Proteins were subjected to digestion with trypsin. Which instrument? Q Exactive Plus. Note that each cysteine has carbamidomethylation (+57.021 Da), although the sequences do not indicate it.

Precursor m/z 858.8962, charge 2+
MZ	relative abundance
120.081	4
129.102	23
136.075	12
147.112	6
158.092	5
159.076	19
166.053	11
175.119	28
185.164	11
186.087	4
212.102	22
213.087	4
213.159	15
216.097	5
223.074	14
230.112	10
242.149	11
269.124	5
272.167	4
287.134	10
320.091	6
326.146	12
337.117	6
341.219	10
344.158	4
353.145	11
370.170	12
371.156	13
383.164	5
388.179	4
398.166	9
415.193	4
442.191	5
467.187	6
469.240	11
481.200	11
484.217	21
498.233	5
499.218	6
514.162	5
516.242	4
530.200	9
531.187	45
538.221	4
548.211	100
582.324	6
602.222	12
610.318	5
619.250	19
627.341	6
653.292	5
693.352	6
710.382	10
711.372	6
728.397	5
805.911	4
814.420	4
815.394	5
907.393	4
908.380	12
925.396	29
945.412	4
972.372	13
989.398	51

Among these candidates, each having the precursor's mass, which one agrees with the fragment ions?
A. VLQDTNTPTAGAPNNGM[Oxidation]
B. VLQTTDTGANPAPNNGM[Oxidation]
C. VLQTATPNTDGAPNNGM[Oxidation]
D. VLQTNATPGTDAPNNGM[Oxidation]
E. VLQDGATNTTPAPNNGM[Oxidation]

Answer: D

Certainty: confident
Assigned peaks:
mz,ion
158.09,internal NA-CO
159.08,y2-CH4SO
166.05,y1
185.16,a2
186.09,internal NA
212.10,internal PN
213.16,b2
216.10,internal TN
223.07,y2
230.11,internal QT
242.15,internal LQ
269.12,internal TNA-H2O
287.13,internal TNA
320.09,y3-NH3
326.15,internal PNN
337.12,y3
341.22,b3
344.16,internal QTN
371.16,internal PGTD
383.16,internal PNNG
388.18,internal TNAT
398.17,internal DAPN
415.19,internal QTNA
442.19,internal PGTDA
484.22,y5-CH4SO
531.19,y5-NH3
548.21,y5
602.22,y6-NH3
610.32,b6-NH3
619.25,y6
627.34,b6
710.38,b7-H2O
711.37,b7-NH3
728.40,b7
925.40,y10-CH4SO
972.37,y10-NH3
989.40,y10